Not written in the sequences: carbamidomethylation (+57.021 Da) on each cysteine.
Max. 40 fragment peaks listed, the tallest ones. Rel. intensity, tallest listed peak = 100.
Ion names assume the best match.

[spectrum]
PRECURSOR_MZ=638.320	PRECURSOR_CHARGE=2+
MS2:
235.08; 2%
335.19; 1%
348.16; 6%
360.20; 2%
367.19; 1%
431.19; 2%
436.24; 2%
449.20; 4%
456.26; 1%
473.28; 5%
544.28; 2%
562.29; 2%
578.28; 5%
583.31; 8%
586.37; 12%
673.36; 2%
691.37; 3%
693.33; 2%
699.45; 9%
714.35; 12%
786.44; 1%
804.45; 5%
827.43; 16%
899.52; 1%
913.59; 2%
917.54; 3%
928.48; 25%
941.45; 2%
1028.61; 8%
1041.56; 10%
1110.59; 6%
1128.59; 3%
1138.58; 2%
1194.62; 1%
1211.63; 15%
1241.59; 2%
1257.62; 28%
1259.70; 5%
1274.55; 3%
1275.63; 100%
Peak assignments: 335.19 is y3; 436.24 is y4; 583.31 is y5; 714.35 is y6; 827.43 is y7; 928.48 is y8; 1041.56 is y9; 1128.59 is y10; 235.08 is b2; 348.16 is b3; 449.20 is b4; 562.29 is b5; 693.33 is b6; 941.45 is b8; 1110.59 is y10-H2O; 431.19 is b4-H2O; 544.28 is b5-H2O; 1275.63 is precursor
Putative peptide: M(+15.99)SLTLMFTTSK (near certain)
Monoisotopic mass: 1274.6250 Da; Protein match: Meprin A subunit alpha (Mep1a, P28825); Species: Mus musculus

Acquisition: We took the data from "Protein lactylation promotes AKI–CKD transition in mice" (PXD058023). Sampled organism(s): Mus musculus. Protein digestion was performed with trypsin. The instrument was timsTOF Pro. These are deconvoluted peaks, so an ion of higher charge, the precursor included, can appear at its 1+ m/z.